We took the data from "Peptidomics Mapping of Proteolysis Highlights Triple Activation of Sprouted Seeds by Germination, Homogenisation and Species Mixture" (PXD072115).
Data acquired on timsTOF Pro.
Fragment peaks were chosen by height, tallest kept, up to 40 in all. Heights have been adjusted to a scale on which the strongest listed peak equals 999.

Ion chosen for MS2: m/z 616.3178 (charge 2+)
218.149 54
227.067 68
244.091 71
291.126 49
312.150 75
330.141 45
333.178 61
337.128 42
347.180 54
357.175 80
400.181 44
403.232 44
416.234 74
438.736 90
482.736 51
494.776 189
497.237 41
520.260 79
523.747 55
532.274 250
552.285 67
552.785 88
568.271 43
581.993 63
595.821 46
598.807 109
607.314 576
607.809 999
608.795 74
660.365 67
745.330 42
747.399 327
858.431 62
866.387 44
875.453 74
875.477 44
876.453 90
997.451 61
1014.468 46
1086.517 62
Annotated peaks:
m/z 607.809: precursor-NH3++
m/z 607.314: precursor-H2O++
m/z 747.399: y7+
m/z 532.274: y5+
m/z 494.776: y9++
m/z 552.785: y10++ M+1
m/z 357.175: b3+
m/z 875.453: y8+
m/z 244.091: b2+
m/z 227.067: b2-NH3+
m/z 660.365: y6+
m/z 552.285: y10++
m/z 858.431: y8-NH3+
m/z 333.178: y3+
m/z 997.451: b9-NH3+
m/z 218.149: y2+
m/z 1014.468: b9+
Peptide: QDIQSKAQDAK
ID confidence: 99%
PTMs: none; Calculated monoisotopic mass: 1230.6204 Da; Cleavages seen: 8 of 10; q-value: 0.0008; Taxon: Cicer arietinum; Neutral mass: 1230.621 Da